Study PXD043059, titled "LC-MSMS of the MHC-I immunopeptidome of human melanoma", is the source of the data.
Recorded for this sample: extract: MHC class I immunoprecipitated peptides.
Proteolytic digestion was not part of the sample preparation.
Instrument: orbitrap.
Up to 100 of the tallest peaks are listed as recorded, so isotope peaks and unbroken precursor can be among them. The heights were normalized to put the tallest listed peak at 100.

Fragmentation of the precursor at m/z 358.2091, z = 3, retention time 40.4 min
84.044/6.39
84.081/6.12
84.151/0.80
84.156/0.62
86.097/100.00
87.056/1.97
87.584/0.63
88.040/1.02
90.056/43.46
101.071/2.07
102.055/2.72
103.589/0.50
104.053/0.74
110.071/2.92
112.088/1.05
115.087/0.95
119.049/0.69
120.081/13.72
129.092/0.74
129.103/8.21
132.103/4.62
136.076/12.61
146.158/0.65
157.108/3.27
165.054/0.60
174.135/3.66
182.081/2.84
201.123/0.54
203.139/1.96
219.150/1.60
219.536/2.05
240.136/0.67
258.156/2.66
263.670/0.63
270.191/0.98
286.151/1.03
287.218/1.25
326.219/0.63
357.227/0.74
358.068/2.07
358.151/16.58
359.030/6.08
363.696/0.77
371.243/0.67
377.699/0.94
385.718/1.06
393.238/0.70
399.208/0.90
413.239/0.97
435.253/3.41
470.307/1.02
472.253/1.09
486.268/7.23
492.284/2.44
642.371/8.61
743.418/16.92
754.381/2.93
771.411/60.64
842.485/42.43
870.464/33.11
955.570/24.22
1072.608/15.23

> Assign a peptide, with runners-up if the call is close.
RTLDREVIA [near certain, 99%]

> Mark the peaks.
ion	m/z
imm(E-H2O)	84.044
imm(L/I)	86.097
imm(D)	88.040
y1	90.056
imm(E)	102.055
imm(R-NH3)	112.088
y2	203.139
b2	258.156
RE internal	286.151
b3	371.243
b6-NH3(2+)	377.699
y4-H2O	413.239
b4	486.268
b8(2+)	492.284
b5	642.371
a6	743.418
b6-NH3	754.381
b6	771.411
prec	1072.608